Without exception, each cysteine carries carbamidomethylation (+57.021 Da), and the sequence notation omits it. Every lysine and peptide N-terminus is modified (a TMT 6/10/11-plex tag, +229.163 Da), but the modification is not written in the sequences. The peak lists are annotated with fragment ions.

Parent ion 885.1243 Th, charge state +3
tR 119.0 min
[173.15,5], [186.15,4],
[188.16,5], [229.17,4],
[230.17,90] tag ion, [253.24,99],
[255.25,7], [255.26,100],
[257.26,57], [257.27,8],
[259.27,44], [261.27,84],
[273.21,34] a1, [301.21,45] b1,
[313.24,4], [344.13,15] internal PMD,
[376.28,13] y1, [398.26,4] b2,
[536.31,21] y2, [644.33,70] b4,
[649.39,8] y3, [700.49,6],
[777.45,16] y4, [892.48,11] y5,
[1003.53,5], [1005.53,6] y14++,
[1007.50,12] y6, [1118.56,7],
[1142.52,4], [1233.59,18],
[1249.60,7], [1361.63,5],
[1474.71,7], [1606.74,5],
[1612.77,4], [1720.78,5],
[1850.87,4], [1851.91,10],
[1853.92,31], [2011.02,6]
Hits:
* APMDPGSGEAFKDDQICK [99%]
Modifications: only the fixed ones | Chemical formula: C106[13C]12H188N25[15N]3O36S2 | Theoretical neutral mass: 2652.3496 Da | Explained intensity: 39% | Bonds covered: 9 of 17 | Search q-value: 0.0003 | Source protein: DJ-1/PfpI domain-containing protein (MGAL_10B009790, A0A8B6DHR2) | Residues: 71-88 | Protein's organism: Mytilus galloprovincialis | Neutral mass: 2652.351 Da | Order not fixed by the main ion series: M3-D4, P5-K12

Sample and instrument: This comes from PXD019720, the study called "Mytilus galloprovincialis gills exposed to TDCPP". The specimen is from Mytilus galloprovincialis. Sample details: run type: fraction series; material: gills; mixed conditions: control, solvent control (acetone) and TDCPP 10 µg/L at 7 and 28 days; extract: high pH reversed-phase peptide fraction; fraction: fraction 4. Digest: trypsin. Tandem mass spectra were obtained on LTQ Orbitrap Elite.